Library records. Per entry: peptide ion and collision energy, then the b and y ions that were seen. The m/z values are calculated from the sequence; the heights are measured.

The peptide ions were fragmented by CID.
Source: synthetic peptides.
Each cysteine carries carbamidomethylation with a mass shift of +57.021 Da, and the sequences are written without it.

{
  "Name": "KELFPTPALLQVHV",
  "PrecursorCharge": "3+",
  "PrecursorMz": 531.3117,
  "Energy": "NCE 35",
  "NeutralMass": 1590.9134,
  "masses": [255.145, 298.182, 308.179, 354.214, 358.703, 371.229, 390.242, 407.229, 438.769, 442.747, 482.272, 489.293, 499.289, 518.297, 537.819, 555.832, 595.356, 611.353, 615.350, 619.861, 667.895, 669.395, 708.440, 716.398, 732.417, 737.924, 779.477, 876.530, 884.488, 997.572],
  "heights": [70, 70, 30, 300, 170, 60, 20, 30, 999, 150, 420, 20, 559, 360, 30, 200, 539, 60, 30, 210, 10, 100, 190, 529, 30, 300, 80, 180, 80, 50],
  "ann": ["y_2", "y_5^2", "b_5^2", "y_3", "b_6^2", "b_3", "y_7^2", "b_7^2", "y_8^2", "b_8^2", "y_4", "y_9^2", "b_9^2", "b_4", "y_10^2", "b_10^2", "y_5", "y_11^2", "b_5", "b_11^2", "y_12^2", "b_12^2", "y_6", "b_6", "y_13^2", "b_13^2", "y_7", "y_8", "b_8", "b_9"]
}

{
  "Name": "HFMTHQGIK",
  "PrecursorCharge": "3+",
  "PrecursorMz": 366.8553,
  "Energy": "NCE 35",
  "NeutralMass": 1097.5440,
  "masses": [130.602, 143.071, 147.113, 159.113, 223.142, 259.115, 260.197, 285.135, 291.672, 317.218, 327.644, 342.195, 391.674, 407.716, 416.175, 420.185, 445.277, 476.727, 481.250, 517.223, 582.336, 654.282, 683.383, 839.362],
  "heights": [10, 10, 310, 10, 20, 10, 40, 230, 240, 350, 470, 130, 370, 220, 90, 999, 400, 569, 500, 140, 100, 160, 130, 20],
  "ann": ["y_2^2", "b_2^2", "y_1", "y_3^2", "y_4^2", "b_4^2", "y_2", "b_2", "y_5^2", "y_3", "b_5^2", "y_6^2", "b_6^2", "y_7^2", "b_3", "b_7^2", "y_4", "b_8^2", "y_8^2", "b_4", "y_5", "b_5", "y_6", "b_7"]
}

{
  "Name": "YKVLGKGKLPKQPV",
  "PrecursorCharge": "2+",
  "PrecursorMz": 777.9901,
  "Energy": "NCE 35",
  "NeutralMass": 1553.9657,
  "masses": [292.166, 343.198, 373.732, 391.234, 405.266, 471.293, 504.318, 526.335, 561.340, 568.345, 582.877, 606.895, 632.411, 670.924, 681.429, 689.434, 696.458, 719.451, 746.456, 809.524, 866.546, 874.551, 987.635, 994.641, 1051.662, 1164.746, 1212.783, 1263.815, 1340.841],
  "heights": [60, 20, 20, 50, 20, 30, 110, 10, 70, 320, 20, 160, 120, 999, 100, 220, 90, 110, 110, 20, 290, 130, 360, 70, 260, 130, 210, 50, 230],
  "ann": ["b_2", "y_3", "b_7^2", "b_3", "y_7^2", "y_4", "b_4", "y_10^2", "b_5", "y_5", "y_11^2", "b_11^2", "y_12^2", "b_12^2", "y_6", "b_6", "y_13^2", "b_13^2", "b_7", "y_7", "y_8", "b_8", "b_9", "y_9", "y_10", "y_11", "b_11", "y_12", "b_12"]
}